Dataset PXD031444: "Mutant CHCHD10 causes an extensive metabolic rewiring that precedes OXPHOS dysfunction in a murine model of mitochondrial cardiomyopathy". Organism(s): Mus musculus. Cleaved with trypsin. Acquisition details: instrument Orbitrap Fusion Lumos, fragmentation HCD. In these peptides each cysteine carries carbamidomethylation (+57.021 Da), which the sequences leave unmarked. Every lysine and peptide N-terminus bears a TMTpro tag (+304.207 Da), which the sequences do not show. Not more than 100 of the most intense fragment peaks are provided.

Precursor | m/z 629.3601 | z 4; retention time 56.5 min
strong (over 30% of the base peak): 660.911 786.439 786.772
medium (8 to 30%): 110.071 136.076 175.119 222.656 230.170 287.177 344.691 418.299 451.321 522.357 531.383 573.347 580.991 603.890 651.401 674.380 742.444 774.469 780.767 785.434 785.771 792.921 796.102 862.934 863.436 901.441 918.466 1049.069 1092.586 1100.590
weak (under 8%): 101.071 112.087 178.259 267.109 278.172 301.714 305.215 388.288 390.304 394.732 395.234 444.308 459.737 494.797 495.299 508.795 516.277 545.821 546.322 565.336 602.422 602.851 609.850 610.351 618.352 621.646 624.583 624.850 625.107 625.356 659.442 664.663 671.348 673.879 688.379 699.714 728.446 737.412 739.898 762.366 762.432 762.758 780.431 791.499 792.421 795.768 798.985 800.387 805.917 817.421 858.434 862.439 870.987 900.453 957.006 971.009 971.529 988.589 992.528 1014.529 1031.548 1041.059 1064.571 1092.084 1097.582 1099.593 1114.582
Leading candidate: ILAGDKNYITEDELRR, probability 0.99
Theoretical neutral mass: 2513.4099 Da | Mass error: +0.6 ppm | Intensity explained: 40% | Bond coverage: 14 of 15 | Source protein: Alpha-actinin-1 (Actn1, Q7TPR4) | Species: Mus musculus | Order not shown by the fragments: L14-R15
Fragment annotation: 112.09 immonium R-NH3 | 136.08 immonium Y | 175.12 y(1) | 222.66 y(3)(2+) | 278.17 y(4)-H2O(2+) | 287.18 y(4)(2+) | 305.22 tag ion | 344.69 y(5)(2+) | 390.30 a(1) | 418.30 b(1) | 444.31 y(3) | 459.74 y(7)(2+) | 516.28 y(8)(2+) | 531.38 b(2) | 573.35 y(4) | 580.99 y(11)(3+) | 602.42 b(3) | 603.89 b(6)(2+) | 625.11 p-NH3(4+) | 625.36 p-NH3(4+)+i | 659.44 b(4) | 660.91 b(7)(2+) | 671.35 y(5)-NH3 | 688.38 y(5) | 699.71 y(15)(3+) | 742.44 b(8)(2+) | 774.47 b(5) | 780.77 b(15)(3+) | 798.99 b(9)(2+) | 800.39 y(6)-NH3 | 817.42 y(6) | 870.99 y(11)(2+) | 900.45 y(7)-H2O | 901.44 y(7)-NH3 | 918.47 y(7) | 957.01 y(13)(2+) | 992.53 y(14)(2+) | 1014.53 y(8)-NH3 | 1031.55 y(8) | 1049.07 y(15)(2+)